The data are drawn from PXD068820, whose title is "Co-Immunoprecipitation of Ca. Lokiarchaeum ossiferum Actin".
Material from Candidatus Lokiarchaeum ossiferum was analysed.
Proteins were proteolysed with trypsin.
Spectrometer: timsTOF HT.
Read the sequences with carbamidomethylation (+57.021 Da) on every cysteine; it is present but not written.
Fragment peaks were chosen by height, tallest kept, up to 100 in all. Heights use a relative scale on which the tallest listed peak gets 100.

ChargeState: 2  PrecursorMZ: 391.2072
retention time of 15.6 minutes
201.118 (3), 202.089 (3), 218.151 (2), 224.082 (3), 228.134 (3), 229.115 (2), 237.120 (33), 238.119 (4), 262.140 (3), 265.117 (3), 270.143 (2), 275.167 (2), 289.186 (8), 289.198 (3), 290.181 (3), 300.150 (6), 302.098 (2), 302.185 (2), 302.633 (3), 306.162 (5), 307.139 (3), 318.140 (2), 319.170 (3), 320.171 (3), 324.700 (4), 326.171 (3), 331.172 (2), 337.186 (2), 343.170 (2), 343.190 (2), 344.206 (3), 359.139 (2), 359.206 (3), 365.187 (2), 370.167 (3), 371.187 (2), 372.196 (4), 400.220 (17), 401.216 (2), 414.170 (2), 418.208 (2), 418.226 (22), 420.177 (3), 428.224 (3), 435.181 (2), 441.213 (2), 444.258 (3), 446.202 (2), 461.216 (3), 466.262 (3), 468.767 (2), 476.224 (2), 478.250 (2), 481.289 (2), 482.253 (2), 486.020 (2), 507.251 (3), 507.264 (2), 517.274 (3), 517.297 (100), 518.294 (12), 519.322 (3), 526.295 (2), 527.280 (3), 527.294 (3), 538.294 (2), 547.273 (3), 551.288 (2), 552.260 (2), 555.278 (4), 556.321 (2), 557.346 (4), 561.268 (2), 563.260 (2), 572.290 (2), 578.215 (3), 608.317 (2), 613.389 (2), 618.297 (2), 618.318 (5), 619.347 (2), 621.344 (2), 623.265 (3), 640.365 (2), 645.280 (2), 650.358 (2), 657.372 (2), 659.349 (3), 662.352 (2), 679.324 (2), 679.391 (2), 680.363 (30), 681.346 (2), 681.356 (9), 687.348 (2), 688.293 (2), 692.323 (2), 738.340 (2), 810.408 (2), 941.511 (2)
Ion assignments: 218.151 (y2 +AK) | 289.186 (y3 +A) | 418.226 (y4 +E) | 517.297 (y5 +V) | 680.363 (y6 +Y) | 265.117 (b2 +TY) | 400.220 (y4-H2O) | 662.352 (y6-H2O) | 237.120 (a2)
Peptide candidates:
- TYVEAAK [firm]
Modified residues: none; Chemical formula: C35H56N8O12; Theoretical neutral mass: 780.4018 Da; Error: -2.5 ppm; Matched intensity: 47%; Cleavages seen: 5 of 6; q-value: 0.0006; Precursor neutral mass: 780.400 Da